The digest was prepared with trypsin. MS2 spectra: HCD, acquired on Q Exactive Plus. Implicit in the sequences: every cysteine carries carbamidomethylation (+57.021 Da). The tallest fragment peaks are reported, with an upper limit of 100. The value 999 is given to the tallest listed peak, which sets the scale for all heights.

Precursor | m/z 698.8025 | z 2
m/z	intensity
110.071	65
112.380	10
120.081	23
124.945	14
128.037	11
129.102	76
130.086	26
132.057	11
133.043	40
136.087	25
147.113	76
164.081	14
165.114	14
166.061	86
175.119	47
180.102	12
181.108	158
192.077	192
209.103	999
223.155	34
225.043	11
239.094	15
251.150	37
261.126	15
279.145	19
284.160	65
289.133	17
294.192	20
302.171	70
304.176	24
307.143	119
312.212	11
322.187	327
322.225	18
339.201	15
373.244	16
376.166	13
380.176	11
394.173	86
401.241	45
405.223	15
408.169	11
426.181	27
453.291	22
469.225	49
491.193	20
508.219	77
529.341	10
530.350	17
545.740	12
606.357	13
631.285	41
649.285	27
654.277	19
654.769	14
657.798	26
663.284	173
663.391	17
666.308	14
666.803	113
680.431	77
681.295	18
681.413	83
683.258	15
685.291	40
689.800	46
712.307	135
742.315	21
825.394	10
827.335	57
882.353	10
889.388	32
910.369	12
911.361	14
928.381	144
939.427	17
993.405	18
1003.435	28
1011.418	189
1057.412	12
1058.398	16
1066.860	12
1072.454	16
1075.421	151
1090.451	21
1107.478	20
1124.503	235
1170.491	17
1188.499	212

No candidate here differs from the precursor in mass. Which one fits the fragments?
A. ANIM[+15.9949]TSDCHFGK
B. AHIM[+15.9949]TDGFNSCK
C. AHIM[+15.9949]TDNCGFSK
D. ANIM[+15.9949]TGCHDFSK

AHIM[+15.9949]TDGFNSCK, choice B. Compare the matched b and y ions: 2 for A, 19 for B, 11 for C and 2 for D.

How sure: 99%
Explained peaks: y1 147.113, y2 307.143, y3 394.173, y4 508.219, y6 712.307, y7 827.335, y8 928.381, y9 1075.421, y10 1188.499, y11 2+ 663.284, b2 209.103, b3 322.187, b4 469.225, b6 685.291, b7 742.315, b8 889.388, b9 1003.435, b10 1090.451, b10 2+ 545.740, y1-H2O 129.102, y1-NH3 130.086, y2-H2O 289.133, y3-H2O 376.166, y4-NH3 491.193, y8-H2O 910.369, y8-NH3 911.361, y9-CH4SO 1011.418, y9-H2O 1057.412, y9-NH3 1058.398, y10-CH4SO 1124.503, y10-H2O 1170.491, y11-CH4SO 2+ 631.285, y11-H2O 2+ 654.277, y11-NH3 2+ 654.769, b3-H2O 304.176, b4-CH4SO 405.223, b8-CH4SO 825.394, b9-CH4SO 939.427, b10-H2O 1072.454, a2 181.108, a3 294.192, precursor-CH4SO 2+ 666.803, precursor-H2O 2+ 689.800, int HI-CO 223.155, int HI 251.150, int IM[+15.9949] 261.126, Imm-H 110.071, Imm-F 120.081, Imm-C(cam) 133.043